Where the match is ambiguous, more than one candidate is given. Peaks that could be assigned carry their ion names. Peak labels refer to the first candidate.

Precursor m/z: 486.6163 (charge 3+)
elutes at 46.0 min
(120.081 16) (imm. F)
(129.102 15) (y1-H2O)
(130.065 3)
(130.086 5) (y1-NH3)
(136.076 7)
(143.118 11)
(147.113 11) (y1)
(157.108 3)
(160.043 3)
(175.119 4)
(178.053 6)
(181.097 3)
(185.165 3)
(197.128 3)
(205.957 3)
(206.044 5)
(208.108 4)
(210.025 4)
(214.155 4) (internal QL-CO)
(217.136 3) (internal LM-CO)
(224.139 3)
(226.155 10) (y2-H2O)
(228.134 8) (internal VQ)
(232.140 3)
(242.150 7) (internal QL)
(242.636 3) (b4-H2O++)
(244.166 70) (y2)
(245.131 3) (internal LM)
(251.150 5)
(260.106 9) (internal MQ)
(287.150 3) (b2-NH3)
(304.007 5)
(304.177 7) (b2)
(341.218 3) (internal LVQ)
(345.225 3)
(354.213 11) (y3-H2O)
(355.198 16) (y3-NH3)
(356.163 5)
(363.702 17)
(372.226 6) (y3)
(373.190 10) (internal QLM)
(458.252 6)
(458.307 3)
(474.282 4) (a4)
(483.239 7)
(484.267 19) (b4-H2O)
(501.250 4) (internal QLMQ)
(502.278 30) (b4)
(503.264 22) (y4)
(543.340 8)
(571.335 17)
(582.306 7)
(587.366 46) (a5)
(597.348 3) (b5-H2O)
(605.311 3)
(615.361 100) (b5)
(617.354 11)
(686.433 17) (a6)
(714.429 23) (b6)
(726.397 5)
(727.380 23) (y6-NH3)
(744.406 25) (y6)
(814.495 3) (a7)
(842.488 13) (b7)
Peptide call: RFPTLVQLMQPK
Estimated confidence: firm, 99%
Mods: none
Calculated monoisotopic mass: 1456.8224 Da
Precursor mass error: +3.2 ppm
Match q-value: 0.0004
Protein: KH domain-containing protein 3 (KHDC3L, Q587J8)
Position in protein: 6-17
Observed mass: 1456.827 Da

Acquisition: The biological source of the sample is Homo sapiens. Sample conditions: material: oocyte (single cell); time: germinal vesicle stage; treatment: none (immature). Peptides were generated by digestion with trypsin. Measured on Q Exactive HF (HCD).